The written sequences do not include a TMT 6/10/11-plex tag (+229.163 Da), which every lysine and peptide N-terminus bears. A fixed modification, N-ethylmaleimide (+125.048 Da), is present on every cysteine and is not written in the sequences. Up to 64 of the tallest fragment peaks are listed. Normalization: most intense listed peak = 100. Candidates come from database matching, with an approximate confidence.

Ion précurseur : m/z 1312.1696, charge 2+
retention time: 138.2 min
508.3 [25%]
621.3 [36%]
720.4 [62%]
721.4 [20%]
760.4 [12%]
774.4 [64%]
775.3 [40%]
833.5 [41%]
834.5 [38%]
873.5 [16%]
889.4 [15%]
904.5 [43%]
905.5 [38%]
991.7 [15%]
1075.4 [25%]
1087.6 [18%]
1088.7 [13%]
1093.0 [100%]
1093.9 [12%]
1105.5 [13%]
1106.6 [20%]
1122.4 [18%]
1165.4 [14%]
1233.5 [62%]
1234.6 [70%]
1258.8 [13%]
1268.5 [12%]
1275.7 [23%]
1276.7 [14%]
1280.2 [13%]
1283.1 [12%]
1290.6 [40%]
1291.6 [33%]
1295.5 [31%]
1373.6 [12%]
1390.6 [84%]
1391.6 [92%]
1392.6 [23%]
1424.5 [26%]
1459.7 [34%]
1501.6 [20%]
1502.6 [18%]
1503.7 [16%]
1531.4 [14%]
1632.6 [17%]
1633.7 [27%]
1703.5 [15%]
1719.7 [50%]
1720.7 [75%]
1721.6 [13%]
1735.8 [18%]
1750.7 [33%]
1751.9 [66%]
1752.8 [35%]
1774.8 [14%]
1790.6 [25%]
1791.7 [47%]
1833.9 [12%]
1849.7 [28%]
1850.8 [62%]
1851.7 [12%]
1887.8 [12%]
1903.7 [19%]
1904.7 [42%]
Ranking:
1. FMLVLASNQPEQFDWAINDR 0.99
Mass error: +5.4 ppm
Bonds covered: 11 of 19
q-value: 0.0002
Species: Mus musculus
Neutral mass: 2622.325 Da
Residues the ladder does not order: F1-M2, P10-E11, Q12-F13, W15-R20
What each peak is: 1391.6 is y11 iso1, 1390.6 is y11, 774.4 is y6, 1233.5 is b9, 720.4 is b4, 1719.7 is y14, 904.5 is b6, 833.5 is b5, 775.3 is y6 iso1, 621.3 is b3, 1459.7 is b11, 1790.6 is y15, 508.3 is b2, 721.4 is b4 iso1, 1501.6 is y12-NH3, 1087.6 is b8-H2O, 1502.6 is y12-NH3 iso1, 1632.6 is y13, 991.7 is b7, 889.4 is y7, 1105.5 is b8, 1088.7 is b8-H2O iso1, 1373.6 is y11-NH3

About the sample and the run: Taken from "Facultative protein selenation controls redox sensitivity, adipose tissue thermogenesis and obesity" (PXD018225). Biological source: Mus musculus. enzyme=trypsin. Run on LTQ Orbitrap Velos, fragmented with CID. Fragments were measured at unit resolution, so match them within 0.5 m/z.